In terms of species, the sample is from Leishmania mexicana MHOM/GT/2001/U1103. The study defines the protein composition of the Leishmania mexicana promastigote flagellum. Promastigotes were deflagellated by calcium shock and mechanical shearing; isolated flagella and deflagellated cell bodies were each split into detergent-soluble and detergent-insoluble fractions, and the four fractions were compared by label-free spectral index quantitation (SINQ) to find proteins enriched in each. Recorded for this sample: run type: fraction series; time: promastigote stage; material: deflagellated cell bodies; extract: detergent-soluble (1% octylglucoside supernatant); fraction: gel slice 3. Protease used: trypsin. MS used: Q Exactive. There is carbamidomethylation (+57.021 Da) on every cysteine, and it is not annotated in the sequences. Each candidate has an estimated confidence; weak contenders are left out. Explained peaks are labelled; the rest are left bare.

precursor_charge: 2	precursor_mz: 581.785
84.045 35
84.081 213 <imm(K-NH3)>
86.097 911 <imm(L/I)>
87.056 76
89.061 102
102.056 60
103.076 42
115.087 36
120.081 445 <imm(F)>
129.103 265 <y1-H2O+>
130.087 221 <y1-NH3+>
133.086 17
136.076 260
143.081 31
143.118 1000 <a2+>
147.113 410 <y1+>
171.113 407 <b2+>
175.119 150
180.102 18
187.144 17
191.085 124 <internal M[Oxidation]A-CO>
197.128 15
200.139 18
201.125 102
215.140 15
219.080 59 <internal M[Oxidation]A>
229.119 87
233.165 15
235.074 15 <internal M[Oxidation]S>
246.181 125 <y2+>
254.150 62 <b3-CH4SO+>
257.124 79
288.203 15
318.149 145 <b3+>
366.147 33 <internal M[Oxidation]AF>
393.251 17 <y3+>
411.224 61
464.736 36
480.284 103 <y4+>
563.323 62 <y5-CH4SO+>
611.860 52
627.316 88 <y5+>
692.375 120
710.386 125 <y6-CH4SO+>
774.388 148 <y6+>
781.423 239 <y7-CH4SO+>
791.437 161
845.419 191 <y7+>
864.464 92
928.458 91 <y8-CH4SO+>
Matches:
  GLM[Oxidation]AFM[Oxidation]SFVK	99%
Modifications: oxidation on M3 and oxidation on M6 | Molecular formula: C53H83N11O14S2 | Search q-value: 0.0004 | Precursor neutral mass: 1161.555 Da | Stretches of unproven order: G1-L2